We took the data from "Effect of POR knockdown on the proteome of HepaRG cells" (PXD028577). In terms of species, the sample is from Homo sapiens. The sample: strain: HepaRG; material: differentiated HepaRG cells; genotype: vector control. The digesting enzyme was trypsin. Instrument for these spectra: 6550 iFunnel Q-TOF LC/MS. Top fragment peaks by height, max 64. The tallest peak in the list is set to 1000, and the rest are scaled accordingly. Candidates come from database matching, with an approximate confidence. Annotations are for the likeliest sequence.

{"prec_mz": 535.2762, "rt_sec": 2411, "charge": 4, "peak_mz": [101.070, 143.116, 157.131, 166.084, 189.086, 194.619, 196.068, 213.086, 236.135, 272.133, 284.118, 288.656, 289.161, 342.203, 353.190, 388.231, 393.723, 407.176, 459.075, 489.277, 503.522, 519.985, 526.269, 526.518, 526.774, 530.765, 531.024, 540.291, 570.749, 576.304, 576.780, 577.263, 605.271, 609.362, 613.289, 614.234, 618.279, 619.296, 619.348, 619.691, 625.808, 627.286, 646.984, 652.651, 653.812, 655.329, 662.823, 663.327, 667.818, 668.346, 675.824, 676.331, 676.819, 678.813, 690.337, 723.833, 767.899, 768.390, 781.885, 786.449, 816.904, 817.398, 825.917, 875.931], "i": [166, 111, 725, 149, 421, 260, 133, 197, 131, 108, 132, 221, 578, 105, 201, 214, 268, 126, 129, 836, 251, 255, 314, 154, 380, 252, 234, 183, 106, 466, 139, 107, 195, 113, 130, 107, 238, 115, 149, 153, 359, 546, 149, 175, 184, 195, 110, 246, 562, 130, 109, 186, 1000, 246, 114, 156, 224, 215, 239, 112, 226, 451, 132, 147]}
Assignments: y2 at 289.161, y3 at 388.231, y3++ at 194.619, y4 at 489.277, y5 at 576.304, y5++ at 288.656, y7 at 786.449, y7++ at 393.723, y11++ at 625.808, y2-NH3 at 272.133, y4-H2O++ at 236.135, a2 at 157.131, p-H2O++++ at 530.765, p-NH3++++ at 531.024, imm Q at 101.070
Peptide call: IAQFLSDIPETVPLSTVNR and a potassium ion in place of a proton (+37.956 Da), position not fixed by the fragments
Conf.: 0.40
Observed mass: 2137.076 Da